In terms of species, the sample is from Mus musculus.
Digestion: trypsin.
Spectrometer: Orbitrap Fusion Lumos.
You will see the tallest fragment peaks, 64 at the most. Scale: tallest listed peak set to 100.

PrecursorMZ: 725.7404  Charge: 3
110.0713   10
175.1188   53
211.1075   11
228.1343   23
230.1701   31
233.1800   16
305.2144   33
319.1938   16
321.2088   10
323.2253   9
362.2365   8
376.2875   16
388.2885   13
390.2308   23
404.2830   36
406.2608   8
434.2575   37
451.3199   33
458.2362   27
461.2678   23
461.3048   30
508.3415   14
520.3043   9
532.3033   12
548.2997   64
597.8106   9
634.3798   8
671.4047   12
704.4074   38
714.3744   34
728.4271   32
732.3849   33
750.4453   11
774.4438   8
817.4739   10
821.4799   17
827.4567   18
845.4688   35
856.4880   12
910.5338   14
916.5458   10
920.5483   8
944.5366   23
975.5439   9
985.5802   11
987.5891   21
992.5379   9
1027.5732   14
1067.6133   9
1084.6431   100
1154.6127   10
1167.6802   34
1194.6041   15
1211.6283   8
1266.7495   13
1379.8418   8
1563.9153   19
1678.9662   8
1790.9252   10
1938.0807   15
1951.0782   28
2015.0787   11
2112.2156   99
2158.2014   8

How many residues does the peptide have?
14 amino acid residues.

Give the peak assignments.
175.12 -> y1, 305.21 -> whole tag, 406.26 -> a1, 434.26 -> b1, 458.24 -> y4, 520.30 -> a2, 548.30 -> b2, 704.41 -> precursor-CH4SO+++, 714.37 -> b4-H2O, 732.38 -> b4, 817.47 -> a5, 827.46 -> b5-H2O, 845.47 -> b5, 910.53 -> PPK[TMTpro]PAD internal, 916.55 -> a6, 944.54 -> b6, 987.59 -> y6, 992.54 -> b13-NH3++, 1027.57 -> b7-CH4SO, 1067.61 -> y7-NH3, 1084.64 -> y7, 1167.68 -> y8-CH4SO, 1266.75 -> y9-CH4SO, 1379.84 -> y10-CH4SO, 1563.92 -> y12-CH4SO

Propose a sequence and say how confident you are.
[TMTpro]-ENPSLVM[Oxidation]PPK[TMTpro]PADR, secure